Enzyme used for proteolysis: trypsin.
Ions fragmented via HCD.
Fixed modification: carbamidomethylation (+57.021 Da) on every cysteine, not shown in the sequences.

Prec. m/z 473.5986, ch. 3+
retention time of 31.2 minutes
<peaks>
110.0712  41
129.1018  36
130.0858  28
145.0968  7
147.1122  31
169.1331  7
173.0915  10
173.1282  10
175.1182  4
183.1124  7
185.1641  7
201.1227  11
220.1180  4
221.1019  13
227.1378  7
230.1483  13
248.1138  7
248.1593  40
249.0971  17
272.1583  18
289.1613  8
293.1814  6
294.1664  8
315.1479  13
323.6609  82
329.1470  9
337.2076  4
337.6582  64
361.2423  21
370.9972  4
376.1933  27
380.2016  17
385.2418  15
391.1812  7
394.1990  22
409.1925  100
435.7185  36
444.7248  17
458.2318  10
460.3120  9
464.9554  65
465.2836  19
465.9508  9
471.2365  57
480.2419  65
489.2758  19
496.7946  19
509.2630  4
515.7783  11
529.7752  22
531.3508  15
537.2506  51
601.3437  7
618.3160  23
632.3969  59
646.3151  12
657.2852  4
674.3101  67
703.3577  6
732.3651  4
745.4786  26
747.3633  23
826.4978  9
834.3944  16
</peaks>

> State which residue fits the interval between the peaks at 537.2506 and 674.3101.
gap=137.0595; residue=histidine (H); residue mass=137.0589

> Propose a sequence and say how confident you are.
RHDQHITAVLTK [confident]

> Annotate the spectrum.
110.0712 immonium H, 129.1018 y1-H2O, 130.0858 y1-NH3, 145.0968 int TA-CO, 147.1122 y1, 173.0915 int TA, 230.1483 y2-H2O, 248.1593 y2, 272.1583 int TAV, 294.1664 b2, 329.1470 b5-NH3++, 337.6582 b5++, 361.2423 y3, 385.2418 int ITAV, 391.1812 b3-H2O, 394.1990 b6++, 409.1925 b3, 435.7185 b7-H2O++, 444.7248 b7++, 460.3120 y4, 471.2365 b8-H2O++, 480.2419 b8++, 496.7946 y9-H2O++, 529.7752 b9++, 531.3508 y5, 537.2506 b4, 632.3969 y6, 646.3151 a5, 657.2852 b5-NH3, 674.3101 b5, 745.4786 y7

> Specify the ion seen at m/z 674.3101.
The ion b5 gives the peak at m/z 674.3101; it corresponds to the first 5 residues (RHDQH), charge 1+.

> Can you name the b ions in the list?
b2, b3, b4, b5, b6, b7, b8 and b9.

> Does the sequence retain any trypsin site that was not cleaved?
1: after R1.

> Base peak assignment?
m/z 409.1925, ion b3, the first 3 residues (RHD), charge 1+.